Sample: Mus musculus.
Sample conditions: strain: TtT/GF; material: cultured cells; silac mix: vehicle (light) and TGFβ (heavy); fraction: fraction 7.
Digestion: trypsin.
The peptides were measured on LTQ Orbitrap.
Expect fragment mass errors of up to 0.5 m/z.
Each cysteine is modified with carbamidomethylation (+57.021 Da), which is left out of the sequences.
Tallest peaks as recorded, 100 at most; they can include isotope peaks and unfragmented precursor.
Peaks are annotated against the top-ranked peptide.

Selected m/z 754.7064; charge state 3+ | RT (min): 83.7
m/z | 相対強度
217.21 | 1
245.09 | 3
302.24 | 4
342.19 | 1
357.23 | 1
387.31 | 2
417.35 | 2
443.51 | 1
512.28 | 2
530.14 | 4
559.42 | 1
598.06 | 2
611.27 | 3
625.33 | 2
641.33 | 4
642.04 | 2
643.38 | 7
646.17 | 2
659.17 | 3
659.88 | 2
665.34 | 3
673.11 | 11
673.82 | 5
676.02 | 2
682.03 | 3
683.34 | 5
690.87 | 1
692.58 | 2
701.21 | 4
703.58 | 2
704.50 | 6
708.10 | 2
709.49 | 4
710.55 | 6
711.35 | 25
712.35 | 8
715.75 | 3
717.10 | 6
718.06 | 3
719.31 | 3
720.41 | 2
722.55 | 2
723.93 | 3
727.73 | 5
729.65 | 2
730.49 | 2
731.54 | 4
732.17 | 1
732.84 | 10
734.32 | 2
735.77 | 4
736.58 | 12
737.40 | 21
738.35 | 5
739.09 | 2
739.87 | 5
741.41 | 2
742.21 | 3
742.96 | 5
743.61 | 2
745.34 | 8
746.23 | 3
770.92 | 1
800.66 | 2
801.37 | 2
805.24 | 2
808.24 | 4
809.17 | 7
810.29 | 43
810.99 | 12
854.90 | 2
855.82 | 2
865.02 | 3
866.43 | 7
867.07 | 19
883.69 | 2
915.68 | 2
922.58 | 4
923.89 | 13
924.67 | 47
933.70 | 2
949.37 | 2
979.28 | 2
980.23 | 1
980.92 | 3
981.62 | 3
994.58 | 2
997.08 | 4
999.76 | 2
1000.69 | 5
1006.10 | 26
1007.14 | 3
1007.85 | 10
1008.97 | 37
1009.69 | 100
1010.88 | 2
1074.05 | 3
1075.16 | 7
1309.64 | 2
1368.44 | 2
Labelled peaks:
y19++: 1009.69
y17++: 924.67
y15++: 810.29
b19++: 1006.10
y20-H2O+++ or y20-NH3+++: 711.35
y16++: 867.07
b6: 643.38
y20++: 1075.16
y13++: 704.50
b5: 530.14
b3: 302.24
y18++: 980.92
b2: 245.09
Ranking:
1) IMGLDLPDGGHLTHGYMSDVK[Label:13C(6)], firm
Mods: a heavy SILAC label on K21; Formula: C92[13C]6H154N26O31S2; Error: +2.5 ppm; Bond coverage: 8 of 20; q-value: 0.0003; Protein match: Serine hydroxymethyltransferase, mitochondrial (Shmt2, Q9CZN7); Residues: 161-181; Organism: Mus musculus; Measured neutral mass: 2261.097 Da; Order taken from the database: P7-D8, G9-D19, V20-K21